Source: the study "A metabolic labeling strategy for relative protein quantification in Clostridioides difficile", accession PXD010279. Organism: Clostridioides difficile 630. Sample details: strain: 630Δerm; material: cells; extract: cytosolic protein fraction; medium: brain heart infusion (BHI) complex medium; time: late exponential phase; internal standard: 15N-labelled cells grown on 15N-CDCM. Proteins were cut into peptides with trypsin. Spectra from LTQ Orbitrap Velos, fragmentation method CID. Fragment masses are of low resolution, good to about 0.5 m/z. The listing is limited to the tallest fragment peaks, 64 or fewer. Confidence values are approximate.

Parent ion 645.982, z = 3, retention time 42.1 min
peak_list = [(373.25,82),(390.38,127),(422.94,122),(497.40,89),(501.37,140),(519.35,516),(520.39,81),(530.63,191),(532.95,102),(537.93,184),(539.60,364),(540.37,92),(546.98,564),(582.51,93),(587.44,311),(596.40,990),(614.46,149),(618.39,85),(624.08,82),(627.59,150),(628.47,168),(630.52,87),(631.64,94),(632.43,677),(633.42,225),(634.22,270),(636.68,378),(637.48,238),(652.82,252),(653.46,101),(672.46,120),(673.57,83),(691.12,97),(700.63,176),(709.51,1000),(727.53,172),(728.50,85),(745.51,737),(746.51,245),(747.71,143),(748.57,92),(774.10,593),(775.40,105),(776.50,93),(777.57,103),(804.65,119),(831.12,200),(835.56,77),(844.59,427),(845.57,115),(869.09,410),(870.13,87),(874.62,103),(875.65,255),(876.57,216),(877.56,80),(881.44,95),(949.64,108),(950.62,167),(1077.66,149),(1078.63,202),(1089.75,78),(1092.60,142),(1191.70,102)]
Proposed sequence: ATEKM[Oxidation]EN[Deamidated]GDVVLLENTR
Probability: 85%
Other contenders: something unlisted 15%
Formula: C79H134N22O32S
Backbone bonds with an ion: 8 of 16
Protein: Phosphoglycerate kinase (pgk, Q181T8)
Protein positions: 107-123
Protein's organism: Clostridioides difficile
Labelled peaks:
390.38,y3
519.35,y4
632.43,y5
745.51,y6
844.59,y7
422.94,y7^2
497.40,b9^2
1092.60,b10
546.98,b10^2
1191.70,b11
596.40,b11^2
652.82,b12^2
709.51,b13^2
774.10,b14^2
831.12,b15^2
881.44,b16^2
501.37,y4-H2O
614.46,y5-H2O
727.53,y6-H2O
537.93,b10-H2O^2
587.44,b11-H2O^2
373.25,y3-NH3 or y6^2
520.39,y4 13C
633.42,y5 13C
728.50,y6-H2O 13C
746.51,y6 13C
845.57,y7 13C